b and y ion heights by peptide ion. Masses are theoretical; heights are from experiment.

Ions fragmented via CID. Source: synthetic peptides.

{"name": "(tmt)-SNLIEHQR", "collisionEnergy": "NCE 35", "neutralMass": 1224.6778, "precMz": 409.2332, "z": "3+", "peak_mz": [175.119,220.622,285.143,303.178,341.685,398.227,431.245,440.236,455.249,462.261,526.290,544.329,569.279,657.413,682.363,786.456], "I": [10,16,7,15,14,7,30,35,1,21,6,100,82,15,7,9], "assignment": ["y1","y3++","y4++","y2","y5++","y6++","b2","y3","y7++","b6++","b7++","b3","y4","b4","y5","b5"]}

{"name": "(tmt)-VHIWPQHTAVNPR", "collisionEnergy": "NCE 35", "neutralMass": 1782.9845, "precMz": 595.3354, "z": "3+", "peak_mz": [175.119,272.172,290.194,329.239,383.234,386.215,397.717,431.760,461.746,466.298,485.283,495.790,510.273,556.320,564.319,579.382,603.312,614.843,650.362,657.368,659.854,699.896,728.384,756.917,765.461,794.427,805.444,862.514,922.485,990.572,1019.538], "I": [1,5,2,17,20,5,20,19,2,30,11,9,73,24,15,56,4,6,5,42,6,4,6,7,100,36,5,2,5,14,17], "assignment": ["y1","y2","b3++","b1","b4++","y3","y7++","b5++","y8++","b2","y4","b6++","y9++","y5","b7++","b3","y10++","b8++","b9++","y6","y11++","b10++","y12++","b11++","b4","y7","b12++","b5","y8","b6","y9"]}

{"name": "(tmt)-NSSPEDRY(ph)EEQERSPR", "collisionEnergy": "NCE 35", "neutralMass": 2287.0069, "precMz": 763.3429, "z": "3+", "peak_mz": [258.156,272.172,344.213,359.204,386.707,431.245,451.228,508.254,515.305,518.277,615.330,629.769,637.264,644.347,694.290,744.373,772.406,837.349,859.399,885.876,887.362,901.449,965.412,972.908,1008.929,1015.501,1030.491,1057.455,1273.521,1516.615], "I": [3,11,7,9,4,6,5,11,11,12,3,3,6,4,17,100,13,9,53,6,23,4,7,5,18,1,8,10,2,1], "assignment": ["y4++","y2","b1","y3","y6++","b2","y7++","b7++","y4","b3","b4","b8++","y9++","y5","b9++","b5","y6","y12++","b6","y13++","b12++","y7","b13++","y15++","b14++","b7","y8","b15++","y9","b10"]}

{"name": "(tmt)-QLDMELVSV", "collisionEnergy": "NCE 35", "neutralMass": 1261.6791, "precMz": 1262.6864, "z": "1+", "peak_mz": [471.313,586.340,717.380,846.423,959.507,1058.575,1145.607], "I": [2,18,6,30,54,100,26], "assignment": ["b2","b3","b4","b5","b6","b7","b8"]}

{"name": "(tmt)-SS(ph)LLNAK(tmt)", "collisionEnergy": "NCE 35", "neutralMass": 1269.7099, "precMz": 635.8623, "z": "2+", "peak_mz": [317.202,376.276,394.266,447.313,477.765,484.201,561.356,597.285,674.440,710.369,787.524,824.412,895.449,954.522], "I": [15,75,5,37,5,24,67,27,67,41,100,27,25,5], "assignment": ["b1","y1","y5++","y2","y6++","b2","y3","b3","y4","b4","y5","b5","b6","y6"]}

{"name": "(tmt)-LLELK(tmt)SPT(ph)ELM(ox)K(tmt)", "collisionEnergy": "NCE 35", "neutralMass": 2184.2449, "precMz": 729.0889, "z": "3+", "peak_mz": [318.701,343.254,376.276,456.338,473.730,522.256,523.311,528.365,565.772,571.881,585.381,620.407,636.395,698.465,710.914,744.401,765.438,775.436,800.943,831.978,865.464,905.495,922.006,946.452,1043.505,1055.723,1130.537,1142.755], "I": [1,18,27,10,10,4,13,31,3,41,25,26,69,100,19,8,39,10,16,13,9,8,11,8,8,2,4,4], "assignment": ["y3++","b1","y1","b2","y5++","y6++","y2","b5++","y7++","b6++","b3","b7++","y3","b4","b8++","y8++","y4","b9++","y9++","b10++","y10++","b11++","y11++","y5","y6","b5","y7","b6"]}

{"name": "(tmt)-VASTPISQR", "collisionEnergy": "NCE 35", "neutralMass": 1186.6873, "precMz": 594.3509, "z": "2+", "peak_mz": [175.119,252.150,300.677,303.178,329.239,390.210,400.276,487.308,503.294,588.355,600.346,685.408,701.394,788.426,798.492,859.463,885.524,1013.583], "I": [6,2,1,4,42,5,24,18,1,19,17,1,12,38,53,100,19,15], "assignment": ["y1","y4++","y5++","y2","b1","y3","b2","b3","y4","b4","y5","b5","y6","y7","b6","y8","b7","b8"]}

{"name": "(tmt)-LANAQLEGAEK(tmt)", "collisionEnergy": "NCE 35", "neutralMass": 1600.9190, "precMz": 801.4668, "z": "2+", "peak_mz": [343.254,376.276,414.291,505.318,528.334,576.355,599.371,633.377,727.430,762.419,840.514,875.504,969.557,1003.562,1026.578,1074.599,1097.615,1188.642,1226.658,1259.679], "I": [28,36,25,22,44,11,34,100,67,56,42,57,76,26,15,35,23,43,39,56], "assignment": ["b1","y1","b2","y2","b3","y3","b4","y4","b5","y5","b6","y6","b7","y7","b8","y8","b9","y9","b10","y10"]}

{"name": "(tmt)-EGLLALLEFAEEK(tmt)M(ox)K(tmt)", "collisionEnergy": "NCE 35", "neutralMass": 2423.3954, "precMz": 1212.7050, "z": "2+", "peak_mz": [359.213,376.276,416.234,523.311,529.318,642.402,678.883,713.440,743.405,799.947,826.524,856.489,880.569,892.007,939.608,948.549,951.553,1009.612,1025.071,1033.602,1068.650,1138.654,1215.719,1286.756,1356.760,1415.798,1485.802,1544.841,1598.886,1711.970,1783.008,1896.092,1902.099], "I": [4,10,9,10,34,45,4,78,2,4,91,3,39,4,62,2,11,32,7,37,100,37,16,36,56,61,48,44,46,27,32,12,32], "assignment": ["b1","y1","b2","y2","b3","b4","y7++","b5","y8++","y9++","b6","y10++","y3","y11++","b7","y12++","b13++","y4","b14++","y14++","b8","y5","b9","b10","y7","b11","y8","b12","y9","y10","y11","y12","b13"]}

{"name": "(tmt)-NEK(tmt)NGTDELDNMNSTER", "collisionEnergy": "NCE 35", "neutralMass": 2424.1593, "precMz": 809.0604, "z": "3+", "peak_mz": [344.213,369.166,405.209,415.760,472.782,473.256,492.241,501.293,551.816,604.764,606.284,609.330,662.278,673.851,712.802,730.393,737.325,741.312,787.907,798.334,830.514,844.928,851.368,910.448,944.557,966.395,967.470,976.963,1001.578,1010.986,1041.484,1061.510,1079.479,1102.626,1126.031,1208.521,1217.653,1323.548,1346.695,1424.596,1459.779,1481.617,1595.660], "I": [3,1,1,5,4,8,3,5,6,3,5,90,2,19,2,12,7,1,100,3,1,15,35,7,12,11,14,8,3,8,5,3,9,3,24,23,2,3,1,1,6,2,1], "assignment": ["b1","y6++","y3","b3++","b4++","b2","y4","b5++","b6++","y10++","y5","b7++","y11++","b8++","y12++","b9++","y6","y13++","b10++","y14++","b3","b11++","y7","b12++","b4","y8","b13++","y15++","b5","b14++","y16++","b15++","y9","b6","b16++","y10","b7","y11","b8","y12","b9","y13","y14"]}

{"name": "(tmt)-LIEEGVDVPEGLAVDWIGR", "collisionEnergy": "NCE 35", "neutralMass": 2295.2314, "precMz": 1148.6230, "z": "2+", "peak_mz": [343.254,456.338,531.304,585.381,646.331,713.870,714.424,745.399,771.445,816.436,870.513,920.957,929.520,977.499,985.540,986.542,1084.609,1115.584,1181.661,1212.637,1310.704,1311.706,1367.726,1426.733,1480.810,1525.801,1551.847,1582.822,1650.915,1711.865,1765.942,1840.908,1952.021,1953.992], "I": [8,13,29,13,4,2,24,3,16,10,22,2,3,2,100,67,68,3,2,68,14,77,3,21,5,5,4,19,3,10,20,6,1,4], "assignment": ["b1","b2","y4","b3","y5","y13++","b4","y6","b5","y7","b6","y17++","y8","y18++","b7","y9","b8","y10","b9","y11","b10","y12","b11","y13","b12","y14","b13","y15","b14","y16","b15","y17","b16","y18"]}

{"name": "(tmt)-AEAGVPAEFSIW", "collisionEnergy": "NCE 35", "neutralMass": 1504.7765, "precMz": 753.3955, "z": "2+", "peak_mz": [318.181,430.250,552.282,657.377,681.324,825.467,849.414,954.509,1076.541,1101.578,1188.610,1301.694], "I": [4,4,4,100,35,9,70,17,4,13,9,4], "assignment": ["y2","b2","y4","b5","y5","b7","y7","b8","y10","b9","b10","b11"]}